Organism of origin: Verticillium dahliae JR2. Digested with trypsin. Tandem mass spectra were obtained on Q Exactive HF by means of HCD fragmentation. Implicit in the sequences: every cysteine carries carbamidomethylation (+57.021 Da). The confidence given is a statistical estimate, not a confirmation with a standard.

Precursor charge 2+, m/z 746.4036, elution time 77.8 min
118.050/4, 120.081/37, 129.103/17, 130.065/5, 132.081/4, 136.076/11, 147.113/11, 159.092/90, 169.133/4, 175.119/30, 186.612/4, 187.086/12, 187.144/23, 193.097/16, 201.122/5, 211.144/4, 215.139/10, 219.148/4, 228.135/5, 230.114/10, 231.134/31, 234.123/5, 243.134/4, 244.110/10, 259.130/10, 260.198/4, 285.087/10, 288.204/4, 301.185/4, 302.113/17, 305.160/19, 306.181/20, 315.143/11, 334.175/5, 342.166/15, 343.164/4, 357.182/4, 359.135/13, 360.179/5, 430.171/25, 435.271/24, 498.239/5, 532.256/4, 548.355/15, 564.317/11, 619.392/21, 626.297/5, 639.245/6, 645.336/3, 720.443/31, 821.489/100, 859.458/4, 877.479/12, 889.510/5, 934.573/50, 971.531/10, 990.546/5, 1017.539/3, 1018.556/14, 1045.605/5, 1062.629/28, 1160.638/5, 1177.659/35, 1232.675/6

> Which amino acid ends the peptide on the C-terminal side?
R = arginine.

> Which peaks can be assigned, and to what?
175.119 = y1 | 288.204 = y2 | 435.271 = y3 | 548.355 = y4 | 619.392 = y5 | 720.443 = y6 | 821.489 = y7 | 934.573 = y8 | 1062.629 = y9 | 1177.659 = y10 | 315.143 = b3 | 430.171 = b4 | 1045.605 = y9-NH3 | 1160.638 = y10-NH3 | 187.144 = int LT-CO | 215.139 = int LT | 244.110 = int GW | 302.113 = int WD | 359.135 = int GWD | 120.081 = imm(F) | 159.092 = imm(W)

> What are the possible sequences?
AGWDQLTTALFIR (almost certain)

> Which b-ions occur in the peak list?
b3 and b4.

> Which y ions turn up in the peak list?
y1, y2, y3, y4, y5, y6, y7, y8, y9 and y10.

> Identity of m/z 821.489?
The signal at m/z 821.489 corresponds to y7, namely the last 7 residues (TTALFIR), charge 1+.